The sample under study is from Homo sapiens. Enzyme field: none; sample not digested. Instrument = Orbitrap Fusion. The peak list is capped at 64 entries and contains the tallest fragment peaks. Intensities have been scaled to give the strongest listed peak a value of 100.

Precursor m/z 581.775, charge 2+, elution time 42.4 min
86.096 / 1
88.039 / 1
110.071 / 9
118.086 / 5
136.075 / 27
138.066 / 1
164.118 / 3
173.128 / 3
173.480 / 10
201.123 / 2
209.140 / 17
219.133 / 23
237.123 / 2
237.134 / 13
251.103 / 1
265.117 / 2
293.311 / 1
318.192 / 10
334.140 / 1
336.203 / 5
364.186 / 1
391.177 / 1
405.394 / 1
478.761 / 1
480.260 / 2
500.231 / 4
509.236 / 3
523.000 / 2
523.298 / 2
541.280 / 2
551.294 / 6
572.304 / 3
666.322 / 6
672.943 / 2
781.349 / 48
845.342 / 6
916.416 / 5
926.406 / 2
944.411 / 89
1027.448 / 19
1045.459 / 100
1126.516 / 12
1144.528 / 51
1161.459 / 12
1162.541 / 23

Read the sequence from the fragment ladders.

The precursor at m/z 581.775 with charge 2+ has a neutral mass of 1161.535 Da.

The y-ion series, read from the C-terminus, with a start of 19.018 (water plus a proton):
y1 118.086: +99.068 = V
y2 219.133: +101.047 = T
y? 926.406: +707.273 = a gap (residues unknown)
Between the last y ion and the whole peptide (MH+): 236.14 = maybe H + V; order not shown

Stepping through the b ions from the N-terminus, beginning from a proton (1.007):
b2 237.134: +236.127 = maybe H + V; order not shown
b3 336.203: +99.069 = V
b5 480.260: +144.057 = maybe G + S; order not shown
b6 551.294: +71.034 = A
b7 666.322: +115.028 = D
b8 781.349: +115.027 = D
b9 944.411: +163.062 = Y
b10 1045.459: +101.048 = T
Gap between the last b ion and the whole peptide (MH+, less water): 99.07 = V

From these steps alone: [gap 236.127]V[gap 144.057]ADDYTV.

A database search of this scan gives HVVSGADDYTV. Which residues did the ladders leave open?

The gap of 236.127 is HV, calculated 236.127.
The gap of 144.057 is SG, calculated 144.053.
Peptide mass: 1161.530 Da (calculated).

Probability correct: 99%
Matched peaks: 88.039 is immonium D, 110.071 is immonium H, 118.086 is y1, 136.075 is immonium Y, 201.123 is y2-H2O, 209.140 is a2, 219.133 is y2, 237.123 is internal YT-CO, 237.134 is b2, 265.117 is internal YT, 318.192 is b3-H2O, 336.203 is b3, 364.186 is y3-H2O, 391.177 is b8++, 480.260 is b5, 523.298 is a6, 551.294 is b6, 666.322 is b7, 781.349 is b8, 916.416 is a9, 926.406 is y9, 944.411 is b9, 1027.448 is b10-H2O, 1045.459 is b10, 1162.541 is p